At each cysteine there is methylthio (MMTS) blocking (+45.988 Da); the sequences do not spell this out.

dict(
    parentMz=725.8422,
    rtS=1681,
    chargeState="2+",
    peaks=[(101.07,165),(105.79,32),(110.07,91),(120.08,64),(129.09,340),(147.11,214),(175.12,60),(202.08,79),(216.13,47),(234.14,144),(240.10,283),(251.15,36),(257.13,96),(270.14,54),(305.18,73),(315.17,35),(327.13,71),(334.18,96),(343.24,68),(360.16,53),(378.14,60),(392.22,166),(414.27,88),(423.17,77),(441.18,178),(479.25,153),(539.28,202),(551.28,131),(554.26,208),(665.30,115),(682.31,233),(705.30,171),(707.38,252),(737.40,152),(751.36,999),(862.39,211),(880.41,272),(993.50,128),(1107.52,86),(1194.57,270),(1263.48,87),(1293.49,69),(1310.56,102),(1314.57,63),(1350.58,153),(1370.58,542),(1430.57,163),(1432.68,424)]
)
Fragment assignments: 101.07 = a1 | 120.08 = imm F | 147.11 = y1 | 202.08 = SN internal | 216.13 = y2-18 | 234.14 = y2 | 240.10 = b2-17 | 257.13 = b2 | 305.18 = y3 | 315.17 = SNL internal | 327.13 = b3-17 | 360.16 = PDF internal | 392.22 = y4 | 441.18 = b4-17 | 539.28 = y5 | 682.31 = b6-18 | 751.36 = y7 | 862.39 = y8-18 | 880.41 = y8 | 993.50 = y9 | 1107.52 = y10 | 1194.57 = y11
Proposed peptides:
1. QQSNLEPDFSASK | almost certain
Elemental formula: C61H95N17O24
Calculated mass: 1449.6736 Da
Intensity explained: 52%
Backbone bonds with an ion: 10 of 12
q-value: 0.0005
Precursor neutral mass: 1449.670 Da

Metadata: In terms of species, the sample is from Acipenser baerii. Proteins were subjected to digestion with trypsin. Mass spectrometer used: Orbitrap Exploris 480.